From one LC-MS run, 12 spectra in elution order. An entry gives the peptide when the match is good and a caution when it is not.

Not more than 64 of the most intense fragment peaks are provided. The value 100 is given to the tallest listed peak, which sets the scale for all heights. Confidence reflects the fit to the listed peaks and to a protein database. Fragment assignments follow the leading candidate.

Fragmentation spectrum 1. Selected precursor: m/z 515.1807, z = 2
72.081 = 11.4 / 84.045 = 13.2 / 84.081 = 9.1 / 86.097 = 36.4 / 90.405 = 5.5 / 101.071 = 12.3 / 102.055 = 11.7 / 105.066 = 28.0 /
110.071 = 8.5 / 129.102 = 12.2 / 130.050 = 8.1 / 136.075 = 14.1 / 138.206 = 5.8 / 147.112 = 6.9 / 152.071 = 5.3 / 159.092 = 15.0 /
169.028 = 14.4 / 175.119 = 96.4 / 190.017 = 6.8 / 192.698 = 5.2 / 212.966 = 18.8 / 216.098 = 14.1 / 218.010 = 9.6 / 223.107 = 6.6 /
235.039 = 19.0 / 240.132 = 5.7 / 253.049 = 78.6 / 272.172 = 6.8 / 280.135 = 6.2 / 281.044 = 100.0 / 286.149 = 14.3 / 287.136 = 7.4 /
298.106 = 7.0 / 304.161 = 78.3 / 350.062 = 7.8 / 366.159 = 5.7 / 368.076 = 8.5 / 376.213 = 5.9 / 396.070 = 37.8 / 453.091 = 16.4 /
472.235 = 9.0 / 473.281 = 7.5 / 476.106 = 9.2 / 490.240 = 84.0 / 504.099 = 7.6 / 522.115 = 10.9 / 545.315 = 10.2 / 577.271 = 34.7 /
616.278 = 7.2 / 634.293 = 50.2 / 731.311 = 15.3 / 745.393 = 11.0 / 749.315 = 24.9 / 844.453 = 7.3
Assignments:
* 175.119 = y1 +R
* 304.161 = y2 +E
* 490.240 = y3 +W
* 577.271 = y4 +S
* 634.293 = y5 +G
* 749.315 = y6 +D
* 281.044 = b2 +C[+47.9847]E
* 396.070 = b3 +D
* 453.091 = b4 +G
* 286.149 = y2-H2O
* 287.136 = y2-NH3
* 472.235 = y3-H2O
* 280.135 = y4-H2O(2+)
* 616.278 = y5-H2O
* 731.311 = y6-H2O
* 366.159 = y6-H2O(2+)
* 522.115 = b5-H2O
* 253.049 = a2
* 368.076 = a3
* 84.045 = E-H2O immonium
* 102.055 = E immonium
* 159.092 = W immonium
Ranked matches:
- C[+47.9847]EDGSWER, 85%
Calculated mass: 1028.3505 Da | Bond coverage: 6 of 7 | Order taken from the database: C1-E2

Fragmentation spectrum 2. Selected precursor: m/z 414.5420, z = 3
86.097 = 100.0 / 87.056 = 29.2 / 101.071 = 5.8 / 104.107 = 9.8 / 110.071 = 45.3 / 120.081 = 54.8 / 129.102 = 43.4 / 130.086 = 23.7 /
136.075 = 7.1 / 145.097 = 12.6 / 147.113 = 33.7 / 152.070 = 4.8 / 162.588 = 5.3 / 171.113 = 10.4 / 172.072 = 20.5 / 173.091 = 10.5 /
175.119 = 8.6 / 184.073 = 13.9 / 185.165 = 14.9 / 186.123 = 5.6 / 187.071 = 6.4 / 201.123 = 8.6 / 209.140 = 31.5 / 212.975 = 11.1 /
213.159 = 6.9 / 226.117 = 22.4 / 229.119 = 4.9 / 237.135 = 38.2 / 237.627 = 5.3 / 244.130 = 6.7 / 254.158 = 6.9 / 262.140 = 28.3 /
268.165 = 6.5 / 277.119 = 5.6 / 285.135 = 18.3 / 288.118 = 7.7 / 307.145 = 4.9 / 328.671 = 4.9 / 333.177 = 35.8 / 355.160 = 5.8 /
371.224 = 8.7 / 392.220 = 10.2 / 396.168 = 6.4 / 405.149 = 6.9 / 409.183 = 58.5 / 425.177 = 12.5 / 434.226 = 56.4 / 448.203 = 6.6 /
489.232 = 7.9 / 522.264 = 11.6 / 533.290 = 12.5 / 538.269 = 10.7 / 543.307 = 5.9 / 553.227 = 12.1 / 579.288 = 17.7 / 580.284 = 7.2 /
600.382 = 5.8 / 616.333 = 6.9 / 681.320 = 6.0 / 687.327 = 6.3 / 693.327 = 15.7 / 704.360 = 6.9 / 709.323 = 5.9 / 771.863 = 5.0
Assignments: none made
Ranked matches: unknown

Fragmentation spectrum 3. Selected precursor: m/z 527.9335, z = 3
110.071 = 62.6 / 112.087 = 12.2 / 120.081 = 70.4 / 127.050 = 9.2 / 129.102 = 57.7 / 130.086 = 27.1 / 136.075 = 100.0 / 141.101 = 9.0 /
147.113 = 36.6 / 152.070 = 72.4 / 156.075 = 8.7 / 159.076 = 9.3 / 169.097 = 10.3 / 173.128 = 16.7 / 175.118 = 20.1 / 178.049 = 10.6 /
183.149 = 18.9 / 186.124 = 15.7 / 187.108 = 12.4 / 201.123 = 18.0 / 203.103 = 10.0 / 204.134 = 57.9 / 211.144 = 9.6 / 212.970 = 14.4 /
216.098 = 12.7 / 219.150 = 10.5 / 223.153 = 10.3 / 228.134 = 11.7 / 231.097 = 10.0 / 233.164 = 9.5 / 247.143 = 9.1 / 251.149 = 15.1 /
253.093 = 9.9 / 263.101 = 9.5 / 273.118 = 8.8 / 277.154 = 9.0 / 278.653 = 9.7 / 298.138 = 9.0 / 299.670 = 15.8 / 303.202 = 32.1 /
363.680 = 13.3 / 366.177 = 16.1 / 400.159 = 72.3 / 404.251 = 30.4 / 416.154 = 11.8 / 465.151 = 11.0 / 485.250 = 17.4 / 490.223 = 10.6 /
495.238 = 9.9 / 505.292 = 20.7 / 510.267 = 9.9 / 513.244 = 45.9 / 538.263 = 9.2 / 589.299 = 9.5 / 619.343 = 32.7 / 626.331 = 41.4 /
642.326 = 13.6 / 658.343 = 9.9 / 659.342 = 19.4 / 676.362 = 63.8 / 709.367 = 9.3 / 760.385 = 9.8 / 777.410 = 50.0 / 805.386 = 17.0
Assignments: none made
Ranked matches: no confident match

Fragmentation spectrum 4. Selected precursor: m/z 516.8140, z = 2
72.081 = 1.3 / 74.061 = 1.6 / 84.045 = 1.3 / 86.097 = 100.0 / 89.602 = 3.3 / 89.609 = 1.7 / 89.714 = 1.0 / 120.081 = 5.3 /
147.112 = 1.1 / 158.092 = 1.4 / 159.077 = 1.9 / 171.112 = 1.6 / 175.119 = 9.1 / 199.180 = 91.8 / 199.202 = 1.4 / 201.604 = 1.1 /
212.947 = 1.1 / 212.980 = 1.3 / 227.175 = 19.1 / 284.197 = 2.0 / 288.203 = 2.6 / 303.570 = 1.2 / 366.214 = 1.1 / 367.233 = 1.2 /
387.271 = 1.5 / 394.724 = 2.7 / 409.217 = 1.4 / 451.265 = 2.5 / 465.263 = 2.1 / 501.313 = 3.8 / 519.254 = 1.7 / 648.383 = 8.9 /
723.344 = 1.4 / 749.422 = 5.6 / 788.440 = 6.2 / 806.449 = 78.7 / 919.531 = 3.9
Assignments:
* 175.119 = y1 +R
* 288.203 = y2 +I
* 387.271 = y3 +V
* 501.313 = y4 +N
* 648.383 = y5 +F
* 749.422 = y6 +T
* 806.449 = y7 +G
* 919.531 = y8 +I
* 227.175 = b2 +LI
* 284.197 = b3 +G
* 158.092 = y1-NH3
* 366.214 = y6-H2O(2+)
* 788.440 = y7-H2O
* 394.724 = y7-H2O(2+)
* 451.265 = y8-H2O(2+)
* 367.233 = b4-H2O
* 199.180 = a2
* 159.077 = int GT
* 171.112 = int IG
* 72.081 = V immonium
* 74.061 = T immonium
* 86.097 = L/I immonium
* 120.081 = F immonium
Ranked matches:
- LIGTFNVIR, 99%
Calculated mass: 1031.6128 Da | Bond coverage: 8 of 8 | Order taken from the database: none

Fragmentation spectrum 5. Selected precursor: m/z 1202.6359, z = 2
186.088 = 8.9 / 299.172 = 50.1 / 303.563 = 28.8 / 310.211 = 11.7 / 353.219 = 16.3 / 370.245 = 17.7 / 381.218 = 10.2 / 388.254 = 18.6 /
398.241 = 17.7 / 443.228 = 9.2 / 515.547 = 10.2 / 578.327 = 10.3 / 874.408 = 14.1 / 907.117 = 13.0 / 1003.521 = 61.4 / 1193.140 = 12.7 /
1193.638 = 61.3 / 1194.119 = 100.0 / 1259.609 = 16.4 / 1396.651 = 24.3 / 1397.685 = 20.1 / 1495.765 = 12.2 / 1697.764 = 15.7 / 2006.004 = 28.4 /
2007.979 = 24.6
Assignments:
* 388.254 = y3 +LQK
* 1259.609 = y12
* 1495.765 = y14 +VH
* 2006.004 = y19
* 1003.521 = y19(2+)
* 186.088 = b2 +QG
* 299.172 = b3 +L
* 398.241 = b4 +V
* 370.245 = y3-H2O
* 381.218 = b4-NH3
* 1193.140 = parent-H2O(2+)
* 1193.638 = parent-NH3(2+)
* 310.211 = int LVP
Ranked matches:
- QGLVPLVNSVHGSQLGNAEDLQK via the M+1 peak, 90%
Calculated mass: 2402.2554 Da | Bond coverage: 6 of 22 | Order taken from the database: Q1-G2, P5-S9, V10-H11, G12-D20, L21-K23

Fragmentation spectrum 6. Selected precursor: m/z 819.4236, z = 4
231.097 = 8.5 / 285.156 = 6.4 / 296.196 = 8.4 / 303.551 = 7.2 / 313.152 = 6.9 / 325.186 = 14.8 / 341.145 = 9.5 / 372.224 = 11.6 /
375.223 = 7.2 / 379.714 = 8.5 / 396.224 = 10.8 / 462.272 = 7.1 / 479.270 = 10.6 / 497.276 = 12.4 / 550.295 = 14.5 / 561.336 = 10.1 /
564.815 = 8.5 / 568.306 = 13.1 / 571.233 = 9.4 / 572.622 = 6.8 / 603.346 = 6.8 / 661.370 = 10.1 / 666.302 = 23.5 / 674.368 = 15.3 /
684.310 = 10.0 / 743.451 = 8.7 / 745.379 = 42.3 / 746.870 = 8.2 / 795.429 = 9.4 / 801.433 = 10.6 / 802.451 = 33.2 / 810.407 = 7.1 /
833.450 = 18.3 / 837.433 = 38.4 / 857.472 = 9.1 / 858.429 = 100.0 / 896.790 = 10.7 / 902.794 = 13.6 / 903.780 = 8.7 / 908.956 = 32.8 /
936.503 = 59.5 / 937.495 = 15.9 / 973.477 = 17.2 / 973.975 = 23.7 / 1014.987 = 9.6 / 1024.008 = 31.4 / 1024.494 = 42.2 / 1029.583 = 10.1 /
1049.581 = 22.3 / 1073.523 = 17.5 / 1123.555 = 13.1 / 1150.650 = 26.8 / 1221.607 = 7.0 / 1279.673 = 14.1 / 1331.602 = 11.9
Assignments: none made
Ranked matches: none found

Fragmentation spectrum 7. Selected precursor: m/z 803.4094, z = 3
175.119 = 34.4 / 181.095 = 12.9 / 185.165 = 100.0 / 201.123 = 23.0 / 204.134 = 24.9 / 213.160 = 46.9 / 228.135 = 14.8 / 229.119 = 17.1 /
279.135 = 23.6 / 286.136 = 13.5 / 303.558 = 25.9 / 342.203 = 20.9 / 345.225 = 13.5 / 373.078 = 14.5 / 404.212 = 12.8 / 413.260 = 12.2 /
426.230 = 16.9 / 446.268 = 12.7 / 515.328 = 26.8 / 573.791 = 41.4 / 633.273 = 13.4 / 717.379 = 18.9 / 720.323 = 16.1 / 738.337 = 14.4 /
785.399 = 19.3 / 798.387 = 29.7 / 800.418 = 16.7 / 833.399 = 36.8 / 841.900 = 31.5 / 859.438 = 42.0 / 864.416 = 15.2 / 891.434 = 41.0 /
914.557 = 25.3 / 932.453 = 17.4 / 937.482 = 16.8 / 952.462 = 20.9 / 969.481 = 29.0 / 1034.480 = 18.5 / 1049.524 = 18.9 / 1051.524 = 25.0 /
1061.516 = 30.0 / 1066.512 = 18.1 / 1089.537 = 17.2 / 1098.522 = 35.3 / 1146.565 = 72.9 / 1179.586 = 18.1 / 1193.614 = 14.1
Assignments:
* 175.119 = y1 +R
* 345.225 = y3 +GL
* 515.328 = y5 +GL
* 717.379 = y7 +SD
* 864.416 = y8 +M[+15.9949]
* 798.387 = y15(2+)
* 841.900 = y16(2+) +S
* 891.434 = y17(2+) +V
* 969.481 = y19(2+) +GV
* 1098.522 = y21(2+) +EE
* 213.160 = b2 +LV
* 342.203 = b3 +E
* 800.418 = y8-CH4SO
* 833.399 = y16-NH3(2+)
* 859.438 = y17-CH4SO(2+)
* 932.453 = y18-NH3(2+)
* 937.482 = y19-CH4SO(2+)
* 1089.537 = y21-H2O(2+)
* 185.165 = a2
* 201.123 = int VE-CO
* 228.135 = int GLG
* 229.119 = int VE
Ranked matches:
- LVEEGVVSPGDLDLVM[+15.9949]SDGLGLR plus a sodium ion in place of a proton (+21.982 Da), site not determined, 90%

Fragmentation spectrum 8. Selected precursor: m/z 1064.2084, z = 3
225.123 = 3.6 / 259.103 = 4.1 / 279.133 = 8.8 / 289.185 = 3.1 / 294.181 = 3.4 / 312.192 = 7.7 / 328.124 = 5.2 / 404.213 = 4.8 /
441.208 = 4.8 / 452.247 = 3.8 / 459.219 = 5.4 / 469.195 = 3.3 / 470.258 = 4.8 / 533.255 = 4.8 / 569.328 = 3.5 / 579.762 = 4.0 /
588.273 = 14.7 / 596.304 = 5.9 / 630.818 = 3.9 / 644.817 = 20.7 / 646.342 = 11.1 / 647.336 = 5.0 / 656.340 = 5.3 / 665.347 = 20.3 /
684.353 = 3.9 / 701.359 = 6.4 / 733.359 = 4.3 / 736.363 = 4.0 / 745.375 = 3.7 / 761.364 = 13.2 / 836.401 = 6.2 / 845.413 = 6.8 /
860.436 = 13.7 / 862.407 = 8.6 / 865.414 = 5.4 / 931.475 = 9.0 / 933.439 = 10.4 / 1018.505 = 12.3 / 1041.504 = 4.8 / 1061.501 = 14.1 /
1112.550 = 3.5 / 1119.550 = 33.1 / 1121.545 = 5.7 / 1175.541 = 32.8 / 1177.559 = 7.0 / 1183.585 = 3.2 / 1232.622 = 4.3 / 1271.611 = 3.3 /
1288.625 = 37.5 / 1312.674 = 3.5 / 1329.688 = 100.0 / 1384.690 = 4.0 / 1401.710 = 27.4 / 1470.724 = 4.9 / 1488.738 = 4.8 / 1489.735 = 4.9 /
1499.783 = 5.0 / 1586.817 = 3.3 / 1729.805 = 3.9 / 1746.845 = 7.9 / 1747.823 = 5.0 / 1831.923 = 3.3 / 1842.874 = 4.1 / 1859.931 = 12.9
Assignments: none made
Ranked matches: no peptide assigned

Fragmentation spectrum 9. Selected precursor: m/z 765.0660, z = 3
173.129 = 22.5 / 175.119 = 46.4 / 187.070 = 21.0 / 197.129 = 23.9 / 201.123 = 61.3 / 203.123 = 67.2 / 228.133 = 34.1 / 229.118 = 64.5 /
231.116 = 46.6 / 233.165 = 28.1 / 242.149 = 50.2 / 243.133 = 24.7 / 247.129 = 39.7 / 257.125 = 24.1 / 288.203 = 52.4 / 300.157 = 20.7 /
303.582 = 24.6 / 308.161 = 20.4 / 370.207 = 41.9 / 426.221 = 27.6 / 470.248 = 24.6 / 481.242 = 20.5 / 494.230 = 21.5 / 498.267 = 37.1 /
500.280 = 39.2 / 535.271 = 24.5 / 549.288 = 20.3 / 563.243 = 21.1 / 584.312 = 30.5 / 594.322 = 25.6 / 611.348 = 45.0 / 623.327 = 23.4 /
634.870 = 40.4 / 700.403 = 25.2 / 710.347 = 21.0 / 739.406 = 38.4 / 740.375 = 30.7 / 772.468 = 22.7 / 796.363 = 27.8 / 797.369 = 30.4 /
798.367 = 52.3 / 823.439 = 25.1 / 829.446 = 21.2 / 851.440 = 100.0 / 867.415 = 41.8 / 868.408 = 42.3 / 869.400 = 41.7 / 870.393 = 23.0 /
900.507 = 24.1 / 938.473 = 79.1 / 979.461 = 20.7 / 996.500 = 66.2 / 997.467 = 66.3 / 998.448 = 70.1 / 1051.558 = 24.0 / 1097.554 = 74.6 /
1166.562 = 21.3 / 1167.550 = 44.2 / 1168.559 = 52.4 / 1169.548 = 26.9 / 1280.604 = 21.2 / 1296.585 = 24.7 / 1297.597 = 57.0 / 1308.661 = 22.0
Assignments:
* 247.129 = y2 +ID
* 1097.554 = y9
* 549.288 = y9(2+)
* 242.149 = b3 +AAV
* 370.207 = b4 +Q
* 498.267 = b5 +Q
* 611.348 = b6 +L
* 739.406 = b7 +Q
* 996.500 = b10 +AEG
* 229.118 = y2-H2O
* 869.400 = y7-H2O
* 870.393 = y7-NH3
* 1166.562 = y10-H2O
* 1167.550 = y10-NH3
* 481.242 = b5-NH3
* 594.322 = b6-NH3
* 300.157 = int EGL
* 623.327 = int PLFHQ
* 1168.559 = y10-NH3 13C
Ranked matches:
- AAVQQLQAEGLSPLFHQLDID, 90%
Calculated mass: 2292.1750 Da | Bond coverage: 8 of 20 | Order taken from the database: A1-V3, A8-G10, L11-S12, P13-D19, I20-D21

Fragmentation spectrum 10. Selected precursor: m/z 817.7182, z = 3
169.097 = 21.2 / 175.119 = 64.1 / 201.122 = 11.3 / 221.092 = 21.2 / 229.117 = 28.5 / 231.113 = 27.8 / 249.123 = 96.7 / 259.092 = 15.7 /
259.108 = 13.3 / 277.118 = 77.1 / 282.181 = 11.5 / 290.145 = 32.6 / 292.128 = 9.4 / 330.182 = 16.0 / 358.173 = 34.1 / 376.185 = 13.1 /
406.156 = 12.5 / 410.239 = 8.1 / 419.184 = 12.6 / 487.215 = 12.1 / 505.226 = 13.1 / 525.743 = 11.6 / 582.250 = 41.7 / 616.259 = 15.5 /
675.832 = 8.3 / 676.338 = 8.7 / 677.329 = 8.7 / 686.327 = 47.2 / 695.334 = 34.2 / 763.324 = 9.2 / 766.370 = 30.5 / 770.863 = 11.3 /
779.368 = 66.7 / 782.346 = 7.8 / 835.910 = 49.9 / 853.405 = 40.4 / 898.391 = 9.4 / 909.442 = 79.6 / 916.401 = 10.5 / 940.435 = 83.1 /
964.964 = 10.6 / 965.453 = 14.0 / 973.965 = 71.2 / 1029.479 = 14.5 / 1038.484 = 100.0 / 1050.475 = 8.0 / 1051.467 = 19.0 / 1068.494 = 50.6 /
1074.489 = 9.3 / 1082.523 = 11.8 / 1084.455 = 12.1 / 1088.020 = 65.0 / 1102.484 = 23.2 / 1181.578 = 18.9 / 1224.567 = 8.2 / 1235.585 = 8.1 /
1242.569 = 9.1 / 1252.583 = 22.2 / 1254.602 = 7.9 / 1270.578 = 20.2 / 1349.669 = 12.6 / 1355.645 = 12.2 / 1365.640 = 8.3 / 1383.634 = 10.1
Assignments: none made
Ranked matches: unknown

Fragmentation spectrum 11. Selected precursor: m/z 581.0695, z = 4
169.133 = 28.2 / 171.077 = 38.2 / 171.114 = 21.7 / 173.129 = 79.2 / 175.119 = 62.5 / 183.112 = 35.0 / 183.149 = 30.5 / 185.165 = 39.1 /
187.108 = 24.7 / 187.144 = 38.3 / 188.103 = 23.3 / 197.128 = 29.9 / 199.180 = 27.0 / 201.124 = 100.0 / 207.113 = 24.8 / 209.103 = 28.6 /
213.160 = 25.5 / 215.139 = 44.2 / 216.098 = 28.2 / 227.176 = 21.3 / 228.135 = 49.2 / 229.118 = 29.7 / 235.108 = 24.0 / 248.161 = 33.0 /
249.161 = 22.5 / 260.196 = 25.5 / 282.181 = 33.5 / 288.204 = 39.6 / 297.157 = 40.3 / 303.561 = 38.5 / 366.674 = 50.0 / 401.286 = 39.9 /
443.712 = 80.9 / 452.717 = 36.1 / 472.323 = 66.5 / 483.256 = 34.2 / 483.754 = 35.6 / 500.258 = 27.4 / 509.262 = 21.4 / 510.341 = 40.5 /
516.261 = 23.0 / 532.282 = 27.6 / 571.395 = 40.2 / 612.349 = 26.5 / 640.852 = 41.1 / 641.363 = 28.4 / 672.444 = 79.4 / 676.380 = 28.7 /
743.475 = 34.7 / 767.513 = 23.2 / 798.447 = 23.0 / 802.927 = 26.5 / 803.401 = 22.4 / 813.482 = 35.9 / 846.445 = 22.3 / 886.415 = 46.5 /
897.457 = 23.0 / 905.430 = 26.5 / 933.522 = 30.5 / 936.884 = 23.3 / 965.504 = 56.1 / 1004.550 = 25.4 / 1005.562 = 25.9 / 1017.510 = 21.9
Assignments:
* 175.119 = y1 +R
* 288.204 = y2 +L
* 401.286 = y3 +L
* 472.323 = y4 +A
* 571.395 = y5 +V
* 672.444 = y6 +T
* 743.475 = y7 +A
* 209.103 = b2 +HA
* 366.674 = b7(2+)
* 452.717 = b9(2+) +AT
* 1017.510 = b10 +L
* 509.262 = b10(2+)
* 886.415 = b9-H2O
* 443.712 = b9-H2O(2+)
* 500.258 = b10-H2O(2+)
Ranked matches:
- HAHLSADATLLTSGTTATVALLR via the M+1 peak, 99%
Calculated mass: 2319.2547 Da | Bond coverage: 11 of 22 | Order taken from the database: H1-A2, H3-D7, A8-T9, L11-T16

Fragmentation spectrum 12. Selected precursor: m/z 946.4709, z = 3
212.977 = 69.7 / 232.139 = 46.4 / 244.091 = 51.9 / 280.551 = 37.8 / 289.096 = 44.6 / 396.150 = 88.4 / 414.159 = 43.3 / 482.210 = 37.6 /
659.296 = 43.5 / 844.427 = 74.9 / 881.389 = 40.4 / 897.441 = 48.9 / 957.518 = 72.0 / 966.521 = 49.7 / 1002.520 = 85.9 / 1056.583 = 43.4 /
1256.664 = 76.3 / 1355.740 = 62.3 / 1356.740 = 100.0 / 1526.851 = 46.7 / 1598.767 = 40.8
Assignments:
* 844.427 = y8
* 957.518 = y9 +L
* 1056.583 = y10 +V
* 1256.664 = y12 +EA
* 1355.740 = y13 +V
* 966.521 = y19(2+)
* 244.091 = b2 +EN
* 659.296 = b6
* 414.159 = b4-H2O
* 289.096 = int NC[+71.0371]
* 1356.740 = y13 13C
Ranked matches:
- ENSTLNC[+71.0371]ASFTAGIVEAVLTHSGFPAK via the M+2 peak, 85%
- ENSTLN[+0.9840]C[+71.0371]ASFTAGIVEAVLTHSGFPAK via the M+1 peak, 5%
The extra dalton could be deamidation or an isotope peak.
Calculated mass: 2834.3909 Da | Bond coverage: 8 of 26 | Order taken from the database: E1-N2, S3-N6, C7-A8, S9-I14, E16-A17, T20-K27

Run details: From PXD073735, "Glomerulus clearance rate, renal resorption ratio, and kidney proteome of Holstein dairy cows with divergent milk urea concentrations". The sample was prepared from Bos taurus. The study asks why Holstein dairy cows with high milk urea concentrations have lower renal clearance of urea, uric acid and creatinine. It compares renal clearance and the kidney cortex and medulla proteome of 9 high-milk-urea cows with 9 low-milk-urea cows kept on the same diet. Sample details: strain: German Holstein; material: kidney cortex and medulla; medium: total mixed ration, 15% crude protein. Cleaved with trypsin. Spectrometer: Q Exactive HF.